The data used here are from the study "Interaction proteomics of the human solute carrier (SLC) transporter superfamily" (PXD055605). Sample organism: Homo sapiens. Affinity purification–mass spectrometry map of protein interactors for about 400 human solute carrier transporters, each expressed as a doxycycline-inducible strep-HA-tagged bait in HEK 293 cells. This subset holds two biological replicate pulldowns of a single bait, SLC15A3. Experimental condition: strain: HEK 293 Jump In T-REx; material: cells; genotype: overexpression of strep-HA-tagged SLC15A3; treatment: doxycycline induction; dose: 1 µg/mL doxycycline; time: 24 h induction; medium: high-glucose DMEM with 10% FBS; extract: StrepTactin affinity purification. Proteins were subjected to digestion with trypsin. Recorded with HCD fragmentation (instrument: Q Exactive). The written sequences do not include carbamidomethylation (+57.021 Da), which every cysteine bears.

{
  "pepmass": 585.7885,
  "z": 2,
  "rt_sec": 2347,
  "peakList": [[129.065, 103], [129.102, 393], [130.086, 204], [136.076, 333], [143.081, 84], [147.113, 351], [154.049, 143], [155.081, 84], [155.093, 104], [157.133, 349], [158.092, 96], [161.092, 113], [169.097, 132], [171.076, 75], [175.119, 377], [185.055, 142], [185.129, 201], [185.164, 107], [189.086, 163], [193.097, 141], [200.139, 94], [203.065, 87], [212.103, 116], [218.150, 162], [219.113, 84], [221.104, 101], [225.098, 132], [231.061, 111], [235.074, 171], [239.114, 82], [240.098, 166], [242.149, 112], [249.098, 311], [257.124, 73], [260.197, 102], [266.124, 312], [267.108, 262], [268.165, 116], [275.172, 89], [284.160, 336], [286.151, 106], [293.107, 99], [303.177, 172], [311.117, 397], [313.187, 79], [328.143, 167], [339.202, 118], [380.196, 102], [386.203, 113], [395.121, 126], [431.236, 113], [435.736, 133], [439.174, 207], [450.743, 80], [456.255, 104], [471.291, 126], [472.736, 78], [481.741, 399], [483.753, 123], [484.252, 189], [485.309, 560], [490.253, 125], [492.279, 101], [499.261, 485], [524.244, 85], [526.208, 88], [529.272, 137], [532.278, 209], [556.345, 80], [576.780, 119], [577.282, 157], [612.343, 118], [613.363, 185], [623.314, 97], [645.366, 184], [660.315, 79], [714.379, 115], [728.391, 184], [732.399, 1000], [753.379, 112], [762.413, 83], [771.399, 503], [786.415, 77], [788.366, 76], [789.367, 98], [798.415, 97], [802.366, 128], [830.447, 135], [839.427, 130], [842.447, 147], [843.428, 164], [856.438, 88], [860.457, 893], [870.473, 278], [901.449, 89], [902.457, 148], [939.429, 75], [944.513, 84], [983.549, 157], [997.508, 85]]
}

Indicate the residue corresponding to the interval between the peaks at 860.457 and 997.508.
The spacing of 137.051 matches histidine (H), whose residue mass is 137.059.

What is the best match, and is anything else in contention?
(ac)-MHQSLTQQR (confidence 99%)

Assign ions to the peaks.
  158.09 y1-NH3
  175.12 y1
  286.15 y2-NH3
  293.11 b2-H2O
  303.18 y2
  311.12 b2
  431.24 y3
  439.17 b3
  490.25 y8-H2O^2+
  499.26 y8^2+
  526.21 b4
  532.28 y4
  576.78 parent-H2O^2+
  577.28 parent-H2O^2+ isotope
  645.37 y5
  732.40 y6
  842.45 y7-H2O
  843.43 y7-NH3
  860.46 y7
  997.51 y8
Probably mixed in: EHLQMPEQR/2 at m/z 584.28, with b2 267.11, y4 529.27, y5 660.32, y6 788.37, y7 901.45